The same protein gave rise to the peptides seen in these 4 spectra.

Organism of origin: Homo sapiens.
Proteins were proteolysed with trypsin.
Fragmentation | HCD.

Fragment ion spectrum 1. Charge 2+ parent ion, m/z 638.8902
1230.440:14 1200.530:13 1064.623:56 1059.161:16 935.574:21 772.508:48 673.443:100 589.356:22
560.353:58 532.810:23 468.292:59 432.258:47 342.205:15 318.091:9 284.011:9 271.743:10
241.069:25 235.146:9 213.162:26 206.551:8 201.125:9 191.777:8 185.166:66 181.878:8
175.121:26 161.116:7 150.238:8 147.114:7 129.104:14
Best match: VLEYVIKVSAR (firm, 99%)
Fragment assignments:
175.121	y1
185.166	a2
213.162	b2
342.205	b3
432.258	y4
468.292	y8(2+)
532.810	y9(2+)
560.353	y5
589.356	y10(2+)
673.443	y6
772.508	y7
935.574	y8
1064.623	y9

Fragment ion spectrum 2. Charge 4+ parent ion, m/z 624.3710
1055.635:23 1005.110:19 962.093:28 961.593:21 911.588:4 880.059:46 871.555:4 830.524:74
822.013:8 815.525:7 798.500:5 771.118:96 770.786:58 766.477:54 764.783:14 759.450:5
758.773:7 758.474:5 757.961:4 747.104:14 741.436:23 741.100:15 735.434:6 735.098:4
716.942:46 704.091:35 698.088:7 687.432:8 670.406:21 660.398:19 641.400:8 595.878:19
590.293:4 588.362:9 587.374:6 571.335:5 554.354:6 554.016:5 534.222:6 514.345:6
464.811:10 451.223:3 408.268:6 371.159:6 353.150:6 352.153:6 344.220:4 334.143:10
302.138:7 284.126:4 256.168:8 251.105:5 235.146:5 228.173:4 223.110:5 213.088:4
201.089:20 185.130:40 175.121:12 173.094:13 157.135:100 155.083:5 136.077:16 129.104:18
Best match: ALAETSYVKVLEYVIKVSARVR (firm, 99%)
Fragment assignments:
136.077	imm Y
157.135	a2
173.094	int(AE-28)
175.121	y1
185.130	b2
201.089	int(AE)
223.110	int(SY-28)
228.173	a3
251.105	int(SY)
256.168	b3
284.126	int(AET-18)
302.138	int(AET)
334.143	int(TSY-18)
344.220	y6(2+)
352.153	int(TSY)
408.268	y7(2+)
451.223	int(TSYV)
464.811	y8(2+)
514.345	y9(2+)
554.016	y14(3+)
554.354	y14(3+) isotope
571.335	y5-17
588.362	y5
595.878	y10(2+)
641.400	y16(3+)
660.398	y11(2+)
670.406	y17(3+)
687.432	y6
704.091	y18(3+)
716.942	y12(2+)
741.100	b20(3+)
741.436	b20(3+) isotope
747.104	y19(3+)
757.961	y13-17(2+)
766.477	y13(2+)
770.786	y20(3+)
771.118	y20(3+) isotope
798.500	y7-17
815.525	y7
822.013	y14-17(2+)
830.524	y14(2+)
880.059	y15(2+)
911.588	y8-17
961.593	y16(2+)
962.093	y16(2+) isotope
1005.110	y17(2+)
1055.635	y18(2+)

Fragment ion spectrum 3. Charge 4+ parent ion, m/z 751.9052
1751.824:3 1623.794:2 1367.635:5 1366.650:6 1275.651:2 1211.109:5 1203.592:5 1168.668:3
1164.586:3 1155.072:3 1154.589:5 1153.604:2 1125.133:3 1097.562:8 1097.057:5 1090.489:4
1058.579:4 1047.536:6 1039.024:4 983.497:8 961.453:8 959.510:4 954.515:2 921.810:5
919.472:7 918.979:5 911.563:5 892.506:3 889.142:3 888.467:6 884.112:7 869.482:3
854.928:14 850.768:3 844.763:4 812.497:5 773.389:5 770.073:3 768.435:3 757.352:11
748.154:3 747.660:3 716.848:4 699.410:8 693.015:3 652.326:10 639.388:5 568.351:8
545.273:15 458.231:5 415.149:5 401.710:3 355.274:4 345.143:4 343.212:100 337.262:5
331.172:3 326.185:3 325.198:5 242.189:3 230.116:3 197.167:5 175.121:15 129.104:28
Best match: KLLTQDLVQEKYLEYRQVPDSDPAR (firm, 99%)
Fragment assignments:
175.121	y1
230.116	int(TQ)
242.189	b2
326.185	y3-17
337.262	b3-18
343.212	y3
345.143	int(TQD)
355.274	b3
415.149	int(PDSD)
458.231	y4
545.273	y5
652.326	y11(2+)
699.410	b6
716.848	y12(2+)
747.660	parent-17(4+)
757.352	y7
773.389	y13(2+)
812.497	b7
854.928	y14(2+)
884.112	y22(3+)
911.563	b8
918.979	y15(2+)
919.472	y15(2+) isotope
921.810	y23(3+)
959.510	y24(3+)
983.497	y16(2+)
1039.024	y17-17(2+)
1047.536	y17(2+)
1097.057	y18(2+)
1097.562	y18(2+) isotope
1153.604	y19(2+)
1168.668	b10
1211.109	y20(2+)

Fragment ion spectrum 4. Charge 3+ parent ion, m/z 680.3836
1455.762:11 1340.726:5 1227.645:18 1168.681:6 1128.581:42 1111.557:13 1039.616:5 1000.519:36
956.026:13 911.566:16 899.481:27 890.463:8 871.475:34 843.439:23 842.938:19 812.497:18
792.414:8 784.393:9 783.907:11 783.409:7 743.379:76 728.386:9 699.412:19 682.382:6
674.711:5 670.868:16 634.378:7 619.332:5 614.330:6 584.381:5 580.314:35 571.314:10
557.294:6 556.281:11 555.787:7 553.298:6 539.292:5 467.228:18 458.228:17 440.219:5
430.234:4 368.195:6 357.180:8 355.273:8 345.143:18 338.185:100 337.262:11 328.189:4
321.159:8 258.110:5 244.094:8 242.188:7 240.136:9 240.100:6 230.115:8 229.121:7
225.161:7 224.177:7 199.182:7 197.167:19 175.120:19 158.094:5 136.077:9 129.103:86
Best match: KLLTQDLVQEKYLEYR (firm, 99%)
Fragment assignments:
136.077	imm Y
158.094	y1-17
175.120	y1
224.177	b2-18
225.161	b2-17
229.121	int(DL)
230.115	int(TQ)
240.100	int(QE-18)
242.188	b2
244.094	int(QD)
258.110	int(QE)
321.159	y2-17
328.189	int(DLV)
337.262	b3-18
338.185	y2
345.143	int(TQD)
355.273	b3
357.180	int(QDL)
458.228	int(LTQD)
467.228	y3
555.787	y8-18(2+)
556.281	y8-17(2+)
580.314	y4
584.381	b5
614.330	y9(2+)
670.868	y10(2+)
674.711	parent-17(3+)
682.382	b6-17
699.412	b6
728.386	y11(2+)
743.379	y5
783.409	y12-18(2+)
783.907	y12-17(2+)
792.414	y12(2+)
812.497	b7
842.938	y13(2+)
843.439	y13(2+) isotope
871.475	y6
899.481	y14(2+)
911.566	b8
956.026	y15(2+)
1000.519	y7
1039.616	b9
1111.557	y8-17
1128.581	y8
1168.681	b10
1227.645	y9
1340.726	y10
1455.762	y11

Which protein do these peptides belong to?
Melanoma-associated antigen 1 (MAGEA1, P43355).

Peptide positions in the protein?
KLLTQDLVQEKYLEYR (237-252), KLLTQDLVQEKYLEYRQVPDSDPAR (237-261), ALAETSYVKVLEYVIKVSARVR (270-291), VLEYVIKVSAR (279-289).

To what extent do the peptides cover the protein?
47 of the 309 residues, or 15%.